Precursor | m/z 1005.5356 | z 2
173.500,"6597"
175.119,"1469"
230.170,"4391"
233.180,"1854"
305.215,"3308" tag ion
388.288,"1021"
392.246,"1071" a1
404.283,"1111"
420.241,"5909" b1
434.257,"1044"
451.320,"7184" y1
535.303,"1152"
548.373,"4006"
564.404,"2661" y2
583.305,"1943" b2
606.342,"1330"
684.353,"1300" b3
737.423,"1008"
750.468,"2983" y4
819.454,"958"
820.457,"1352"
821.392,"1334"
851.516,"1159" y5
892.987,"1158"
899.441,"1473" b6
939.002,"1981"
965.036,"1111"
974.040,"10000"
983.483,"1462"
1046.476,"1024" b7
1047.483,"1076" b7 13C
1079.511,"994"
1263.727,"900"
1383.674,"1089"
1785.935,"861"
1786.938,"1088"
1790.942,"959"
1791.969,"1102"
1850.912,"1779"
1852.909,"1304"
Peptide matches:
1) (+304.21)-DYTSGAM(+15.99)LTGELK(+304.21)	confident, 99%
PTMs: a TMTpro tag on the N-terminus, oxidation on M7 and a TMTpro tag on K13
Elemental formula: C75[13C]14H146N16[15N]4O29S
Precursor mass error: -3.5 ppm
Explained intensity: 36%
Backbone bonds with an ion: 9 of 12
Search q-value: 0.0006
Source protein: Tryptophan--tRNA ligase, cytoplasmic (Wars1, Q6P7B0)
Taxon: Rattus norvegicus
Observed mass: 2009.057 Da

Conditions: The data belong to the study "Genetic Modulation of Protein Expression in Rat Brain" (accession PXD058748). The biological material was derived from Rattus norvegicus. Sample conditions: material: whole brain. Digestion enzyme: trypsin. The instrument in this experiment was Orbitrap Fusion; ions were fragmented by HCD.